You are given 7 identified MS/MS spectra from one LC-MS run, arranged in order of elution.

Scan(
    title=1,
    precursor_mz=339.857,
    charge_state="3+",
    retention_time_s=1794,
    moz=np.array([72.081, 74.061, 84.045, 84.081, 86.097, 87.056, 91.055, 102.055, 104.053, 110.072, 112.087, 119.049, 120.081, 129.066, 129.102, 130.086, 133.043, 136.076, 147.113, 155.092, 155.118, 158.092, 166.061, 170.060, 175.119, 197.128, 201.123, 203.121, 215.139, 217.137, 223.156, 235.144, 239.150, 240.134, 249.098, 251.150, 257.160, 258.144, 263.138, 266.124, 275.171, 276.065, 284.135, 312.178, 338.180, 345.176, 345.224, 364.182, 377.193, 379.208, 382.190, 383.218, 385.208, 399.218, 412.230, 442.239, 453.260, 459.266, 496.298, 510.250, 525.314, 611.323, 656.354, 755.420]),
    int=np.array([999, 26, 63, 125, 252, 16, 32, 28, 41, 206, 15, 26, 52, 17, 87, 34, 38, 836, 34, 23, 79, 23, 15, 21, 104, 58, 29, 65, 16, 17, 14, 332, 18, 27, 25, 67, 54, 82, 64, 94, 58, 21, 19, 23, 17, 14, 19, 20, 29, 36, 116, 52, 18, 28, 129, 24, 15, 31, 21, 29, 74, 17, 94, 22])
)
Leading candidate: VYVMLHQK [almost certain]
Elemental formula: C47H76N12O11S | Matched intensity: 78% | Bond coverage: 6 of 7
Ion assignments:
m/z 72.081: imm. V
m/z 136.076: imm. Y
m/z 235.144: a2
m/z 86.097: imm. L/I
m/z 110.072: imm. H
m/z 412.230: y3
m/z 84.081: imm. K-NH3
m/z 382.190: internal MLH
m/z 656.354: y5
m/z 266.124: internal HQ
m/z 129.102: y1-H2O
m/z 258.144: y2-NH3
m/z 525.314: y4
m/z 251.150: internal LH
m/z 263.138: b2
m/z 84.045: imm. Q-NH3
m/z 275.171: y2
m/z 257.160: y2-H2O
m/z 104.053: imm. M
m/z 379.208: internal LHQ
m/z 130.086: y1-NH3
m/z 147.113: y1
m/z 510.250: internal MLHQ
m/z 74.061: y1++
m/z 755.420: y6
m/z 223.156: internal LH-CO

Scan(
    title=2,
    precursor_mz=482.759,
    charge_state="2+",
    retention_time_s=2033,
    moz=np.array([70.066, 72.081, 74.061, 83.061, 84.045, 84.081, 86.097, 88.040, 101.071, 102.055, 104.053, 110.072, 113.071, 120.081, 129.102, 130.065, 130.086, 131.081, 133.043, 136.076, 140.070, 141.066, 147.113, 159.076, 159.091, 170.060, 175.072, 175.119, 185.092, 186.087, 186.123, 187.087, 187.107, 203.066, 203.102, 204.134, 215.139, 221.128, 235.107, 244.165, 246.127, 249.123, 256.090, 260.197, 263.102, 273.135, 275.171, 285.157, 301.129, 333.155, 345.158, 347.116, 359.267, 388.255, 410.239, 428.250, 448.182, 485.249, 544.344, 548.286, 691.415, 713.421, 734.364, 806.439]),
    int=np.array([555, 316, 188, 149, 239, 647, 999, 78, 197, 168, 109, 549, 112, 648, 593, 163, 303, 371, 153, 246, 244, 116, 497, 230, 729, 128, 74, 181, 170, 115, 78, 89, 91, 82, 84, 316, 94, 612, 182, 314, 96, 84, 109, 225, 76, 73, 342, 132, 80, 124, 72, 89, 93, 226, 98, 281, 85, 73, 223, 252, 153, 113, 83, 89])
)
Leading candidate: ASDFGQVLK [almost certain]
Elemental formula: C43H69N11O14 | Matched intensity: 47% | Bond coverage: 7 of 8
Ion assignments:
m/z 86.097: imm. L/I
m/z 120.081: imm. F
m/z 84.081: imm. K-NH3
m/z 129.102: y1-H2O
m/z 147.113: y1
m/z 131.081: a2
m/z 72.081: imm. V
m/z 244.165: y4++
m/z 130.086: y1-NH3
m/z 84.045: imm. Q-NH3
m/z 159.076: b2
m/z 260.197: y2
m/z 544.344: y5
m/z 101.071: imm. Q
m/z 691.415: y6
m/z 285.157: internal GQV
m/z 333.155: internal FGQ
m/z 141.066: b2-H2O
m/z 256.090: b3-H2O
m/z 359.267: y3
m/z 806.439: y7
m/z 448.182: internal DFGQ
m/z 88.040: imm. D

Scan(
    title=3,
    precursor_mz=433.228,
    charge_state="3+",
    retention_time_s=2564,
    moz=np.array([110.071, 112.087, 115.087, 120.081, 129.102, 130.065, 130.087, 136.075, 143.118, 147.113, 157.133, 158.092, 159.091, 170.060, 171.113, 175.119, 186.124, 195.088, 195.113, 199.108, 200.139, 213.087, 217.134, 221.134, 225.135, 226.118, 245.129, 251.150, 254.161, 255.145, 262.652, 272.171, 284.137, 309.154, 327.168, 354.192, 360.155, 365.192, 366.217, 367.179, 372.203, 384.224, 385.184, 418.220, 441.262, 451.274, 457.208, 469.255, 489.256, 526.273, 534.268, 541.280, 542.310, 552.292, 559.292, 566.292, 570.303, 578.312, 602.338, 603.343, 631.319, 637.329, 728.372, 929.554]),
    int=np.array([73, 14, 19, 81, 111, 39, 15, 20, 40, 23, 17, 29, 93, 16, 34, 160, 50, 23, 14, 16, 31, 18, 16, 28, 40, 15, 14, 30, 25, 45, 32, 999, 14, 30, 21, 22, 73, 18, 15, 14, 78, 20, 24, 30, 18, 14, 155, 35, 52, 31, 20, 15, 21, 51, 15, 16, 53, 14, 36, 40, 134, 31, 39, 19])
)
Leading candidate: GKWPTPPFDPR [almost certain]
Elemental formula: C62H88N16O15 | Matched intensity: 71% | Bond coverage: 8 of 10
Ion assignments:
m/z 272.171: y2
m/z 175.119: y1
m/z 457.208: internal PPFD
m/z 631.319: y5
m/z 159.091: imm. W
m/z 120.081: imm. F
m/z 372.203: b3
m/z 360.155: internal PFD
m/z 570.303: b5
m/z 552.292: b5-H2O
m/z 186.124: b2
m/z 255.145: y2-NH3
m/z 728.372: y6
m/z 469.255: b4
m/z 171.113: internal PT-CO
m/z 158.092: y1-NH3
m/z 254.161: y2-H2O
m/z 385.184: internal WPT
m/z 354.192: b3-H2O
m/z 542.310: a5
m/z 534.268: y4
m/z 441.262: a4
m/z 213.087: internal DP
m/z 217.134: internal PF-CO
m/z 199.108: internal PT
m/z 367.179: internal WPT-H2O
m/z 195.113: internal PP
m/z 112.087: imm. R-NH3
m/z 284.137: internal WP
m/z 245.129: internal PF

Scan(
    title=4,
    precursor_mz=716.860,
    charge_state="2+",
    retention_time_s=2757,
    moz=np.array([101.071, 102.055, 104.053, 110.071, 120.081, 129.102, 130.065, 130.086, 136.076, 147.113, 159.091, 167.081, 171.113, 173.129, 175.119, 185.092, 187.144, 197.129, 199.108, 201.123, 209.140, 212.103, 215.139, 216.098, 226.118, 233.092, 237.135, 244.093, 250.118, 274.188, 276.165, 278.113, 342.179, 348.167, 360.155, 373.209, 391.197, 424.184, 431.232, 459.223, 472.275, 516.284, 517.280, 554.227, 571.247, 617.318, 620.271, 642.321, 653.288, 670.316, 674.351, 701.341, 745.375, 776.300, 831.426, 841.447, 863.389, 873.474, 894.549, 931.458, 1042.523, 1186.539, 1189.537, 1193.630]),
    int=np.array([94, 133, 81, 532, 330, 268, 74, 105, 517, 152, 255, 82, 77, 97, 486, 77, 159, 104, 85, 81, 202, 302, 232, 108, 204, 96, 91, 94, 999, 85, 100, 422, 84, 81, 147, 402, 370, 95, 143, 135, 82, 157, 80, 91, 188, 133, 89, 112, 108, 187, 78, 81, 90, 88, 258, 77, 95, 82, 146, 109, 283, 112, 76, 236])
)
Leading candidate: NYIPNPDFVPEK [almost certain]
Elemental formula: C67H97N15O20 | Matched intensity: 45% | Bond coverage: 6 of 11
Ion assignments:
m/z 250.118: a2
m/z 136.076: imm. Y
m/z 278.113: b2
m/z 373.209: y3
m/z 391.197: b3
m/z 120.081: imm. F
m/z 1042.523: y9
m/z 129.102: y1-H2O
m/z 831.426: y7
m/z 571.247: internal PNPDF
m/z 670.316: internal PNPDFV
m/z 147.113: y1
m/z 360.155: internal PDF
m/z 459.223: internal PDFV
m/z 102.055: imm. E
m/z 130.086: y1-NH3
m/z 424.184: internal PNPD
m/z 472.275: y4

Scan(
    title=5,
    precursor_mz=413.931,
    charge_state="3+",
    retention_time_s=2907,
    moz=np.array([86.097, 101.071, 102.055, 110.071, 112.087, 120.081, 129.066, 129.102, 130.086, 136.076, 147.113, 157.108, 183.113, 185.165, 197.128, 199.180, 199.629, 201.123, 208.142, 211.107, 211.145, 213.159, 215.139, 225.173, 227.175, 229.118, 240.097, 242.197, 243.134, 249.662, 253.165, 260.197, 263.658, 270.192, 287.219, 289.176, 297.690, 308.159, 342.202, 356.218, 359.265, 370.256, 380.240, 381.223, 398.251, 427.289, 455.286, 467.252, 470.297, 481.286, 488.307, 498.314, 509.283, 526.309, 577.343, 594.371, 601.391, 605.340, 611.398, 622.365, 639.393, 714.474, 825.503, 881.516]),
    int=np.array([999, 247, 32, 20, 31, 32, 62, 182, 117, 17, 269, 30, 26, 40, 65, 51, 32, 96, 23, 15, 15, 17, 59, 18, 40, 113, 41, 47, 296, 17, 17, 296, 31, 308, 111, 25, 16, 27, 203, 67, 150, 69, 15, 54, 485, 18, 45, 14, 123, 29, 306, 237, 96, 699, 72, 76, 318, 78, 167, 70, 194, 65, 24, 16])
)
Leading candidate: RLQQLIEVLK [almost certain]
Elemental formula: C56H102N16O15 | Matched intensity: 89% | Bond coverage: 8 of 9 | Source protein: Acrosin (JEQ12_015287, A0A836D4Z8)
Ion assignments:
m/z 86.097: imm. L/I
m/z 526.309: b4
m/z 398.251: b3
m/z 601.391: y5
m/z 270.192: b2
m/z 488.307: y4
m/z 243.134: internal IE
m/z 260.197: y2
m/z 147.113: y1
m/z 101.071: imm. Q
m/z 498.314: a4
m/z 342.202: internal IEV
m/z 639.393: b5
m/z 129.102: y1-H2O
m/z 611.398: a5
m/z 359.265: y3
m/z 470.297: y4-H2O
m/z 130.086: y1-NH3
m/z 229.118: internal EV
m/z 509.283: b4-NH3
m/z 201.123: internal EV-CO
m/z 622.365: b5-NH3
m/z 370.256: a3
m/z 356.218: internal LIE
m/z 714.474: y6
m/z 215.139: internal IE-CO
m/z 381.223: b3-NH3
m/z 199.180: internal LI-CO
m/z 242.197: a2
m/z 455.286: internal LIEV
m/z 185.165: internal VL-CO
m/z 227.175: internal LI
m/z 199.629: b3++
m/z 102.055: imm. E
m/z 112.087: imm. R-NH3
m/z 263.658: b4++
m/z 825.503: y7-NH3
m/z 213.159: internal VL
m/z 253.165: b2-NH3
m/z 881.516: b7
m/z 380.240: b3-H2O
m/z 211.107: internal EV-H2O

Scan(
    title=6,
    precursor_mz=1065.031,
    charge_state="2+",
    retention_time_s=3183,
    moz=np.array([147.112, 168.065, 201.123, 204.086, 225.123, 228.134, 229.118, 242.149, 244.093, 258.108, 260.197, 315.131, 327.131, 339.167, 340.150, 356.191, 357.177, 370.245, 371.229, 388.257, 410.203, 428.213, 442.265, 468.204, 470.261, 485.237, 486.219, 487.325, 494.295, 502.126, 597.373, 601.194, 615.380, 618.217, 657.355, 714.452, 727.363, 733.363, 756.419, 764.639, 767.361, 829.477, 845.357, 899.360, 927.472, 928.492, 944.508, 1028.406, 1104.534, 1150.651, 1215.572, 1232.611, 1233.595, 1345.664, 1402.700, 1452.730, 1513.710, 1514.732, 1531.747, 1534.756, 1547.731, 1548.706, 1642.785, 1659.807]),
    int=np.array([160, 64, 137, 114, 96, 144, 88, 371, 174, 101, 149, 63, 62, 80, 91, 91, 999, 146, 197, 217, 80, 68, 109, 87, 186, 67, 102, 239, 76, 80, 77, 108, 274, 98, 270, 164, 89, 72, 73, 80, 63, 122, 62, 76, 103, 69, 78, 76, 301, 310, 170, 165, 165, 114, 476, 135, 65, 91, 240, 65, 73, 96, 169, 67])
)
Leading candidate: LQDLQEGLQC[Carbamidomethyl]DDVQVQIK [almost certain]
Elemental formula: C89H149N25O33S | Matched intensity: 73% | Bond coverage: 16 of 17
Ion assignments:
m/z 357.177: b3
m/z 1402.700: y12
m/z 242.149: b2
m/z 1104.534: y9
m/z 615.380: y5
m/z 1531.747: y13
m/z 487.325: y4
m/z 388.257: y3
m/z 371.229: y3-NH3
m/z 470.261: b4
m/z 244.093: internal QD
m/z 1215.572: y10-NH3
m/z 1642.785: y14-NH3
m/z 1232.611: y10
m/z 714.452: y6
m/z 147.112: y1
m/z 260.197: y2
m/z 370.245: y3-H2O
m/z 228.134: internal VQ
m/z 201.123: internal DL-CO
m/z 829.477: y7
m/z 1345.664: y11
m/z 442.265: a4
m/z 927.472: y8-NH3
m/z 486.219: internal DLQE
m/z 258.108: internal QE
m/z 225.123: b2-NH3
m/z 1514.732: y13-NH3
m/z 340.150: b3-NH3
m/z 356.191: internal QVQ
m/z 727.363: b6
m/z 229.118: internal DL
m/z 339.167: b3-H2O
m/z 944.508: y8
m/z 428.213: internal LQEG
m/z 1659.807: y14
m/z 485.237: internal QDLQ
m/z 315.131: internal QEG
m/z 767.361: b7-NH3

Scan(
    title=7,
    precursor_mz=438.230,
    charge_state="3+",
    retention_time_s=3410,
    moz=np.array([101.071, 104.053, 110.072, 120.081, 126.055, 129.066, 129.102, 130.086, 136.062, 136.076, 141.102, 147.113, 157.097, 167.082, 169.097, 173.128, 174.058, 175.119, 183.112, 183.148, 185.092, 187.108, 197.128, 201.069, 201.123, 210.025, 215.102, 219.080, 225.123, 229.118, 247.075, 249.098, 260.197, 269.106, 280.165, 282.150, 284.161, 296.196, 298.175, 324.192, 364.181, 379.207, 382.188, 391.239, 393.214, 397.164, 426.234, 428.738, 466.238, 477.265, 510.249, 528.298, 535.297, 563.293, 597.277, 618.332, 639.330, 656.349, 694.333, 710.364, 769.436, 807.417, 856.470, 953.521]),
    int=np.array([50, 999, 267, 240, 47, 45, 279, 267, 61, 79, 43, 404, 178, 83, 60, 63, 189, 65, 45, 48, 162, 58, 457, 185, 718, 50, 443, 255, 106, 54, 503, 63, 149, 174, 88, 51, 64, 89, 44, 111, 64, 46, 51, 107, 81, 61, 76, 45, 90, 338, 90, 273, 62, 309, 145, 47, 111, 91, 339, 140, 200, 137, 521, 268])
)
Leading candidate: MDLPSLQHMIK [almost certain]
Elemental formula: C57H97N15O16S2 | Matched intensity: 71% | Bond coverage: 9 of 10
Ion assignments:
m/z 104.053: imm. M
m/z 201.123: internal SL
m/z 856.470: y7
m/z 247.075: b2
m/z 147.113: y1
m/z 694.333: internal PSLQHM
m/z 477.265: y8++
m/z 563.293: internal PSLQH
m/z 129.102: y1-H2O
m/z 528.298: y4
m/z 953.521: y8
m/z 130.086: y1-NH3
m/z 110.072: imm. H
m/z 219.080: a2
m/z 769.436: y6
m/z 157.097: internal PS-CO
m/z 269.106: internal HM
m/z 185.092: internal PS
m/z 260.197: y2
m/z 639.330: y5-NH3
m/z 391.239: y3
m/z 656.349: y5
m/z 466.238: internal SLQH
m/z 510.249: internal LQHM
m/z 280.165: internal LPS-H2O
m/z 167.082: internal PS-H2O
m/z 426.234: internal PSLQ
m/z 173.128: internal SL-CO
m/z 397.164: internal QHM
m/z 229.118: internal DL
m/z 382.188: internal HMI
m/z 101.071: imm. Q
m/z 379.207: internal LQH
m/z 183.112: internal SL-H2O
m/z 428.738: y7++
m/z 298.175: internal LPS

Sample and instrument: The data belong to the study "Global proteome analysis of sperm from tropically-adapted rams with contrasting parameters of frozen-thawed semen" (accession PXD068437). Source species: Ovis aries. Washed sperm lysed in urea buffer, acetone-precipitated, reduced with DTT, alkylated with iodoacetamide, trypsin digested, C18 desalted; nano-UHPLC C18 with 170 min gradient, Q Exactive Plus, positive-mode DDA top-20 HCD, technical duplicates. Experimental condition: strain: hair sheep. Digestion: trypsin. The instrument in this experiment was Q Exactive Plus.